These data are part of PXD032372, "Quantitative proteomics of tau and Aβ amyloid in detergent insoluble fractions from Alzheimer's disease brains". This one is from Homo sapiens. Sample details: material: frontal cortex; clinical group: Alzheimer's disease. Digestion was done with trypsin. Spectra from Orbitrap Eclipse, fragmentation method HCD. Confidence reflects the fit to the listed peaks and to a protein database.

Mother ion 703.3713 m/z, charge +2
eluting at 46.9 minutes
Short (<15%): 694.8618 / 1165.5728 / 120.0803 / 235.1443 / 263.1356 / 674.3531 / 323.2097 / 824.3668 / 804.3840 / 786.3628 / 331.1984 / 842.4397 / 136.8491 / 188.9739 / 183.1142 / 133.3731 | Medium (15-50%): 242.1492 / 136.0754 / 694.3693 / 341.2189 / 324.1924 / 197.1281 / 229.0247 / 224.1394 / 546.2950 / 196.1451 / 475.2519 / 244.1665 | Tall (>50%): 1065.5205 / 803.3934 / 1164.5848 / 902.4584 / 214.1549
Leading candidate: QLVYVEQAGSSPK
Confidence in the match: almost certain
Mods: none
Calculated mass: 1404.7249 Da
Error: +2.2 ppm
Bonds covered: 9 of 12
Protein match: Rho GTPase-activating protein 39 (ARHGAP39, Q9C0H5)
Taxon: Homo sapiens
Neutral mass: 1404.728 Da
Stretches of unproven order: Q1-L2, G9-S10, P12-K13
Ion assignments: 136.0754: immonium Y; 214.1549: a2; 224.1394: b2-18; 242.1492: b2; 244.1665: y2; 323.2097: b3-18; 324.1924: b3-17; 331.1984: y3; 341.2189: b3; 475.2519: y5; 546.2950: y6; 674.3531: y7; 694.3693: prec-18^2; 694.8618: prec-17^2; 786.3628: y8-17; 803.3934: y8; 842.4397: b7-18; 902.4584: y9; 1065.5205: y10; 1164.5848: y11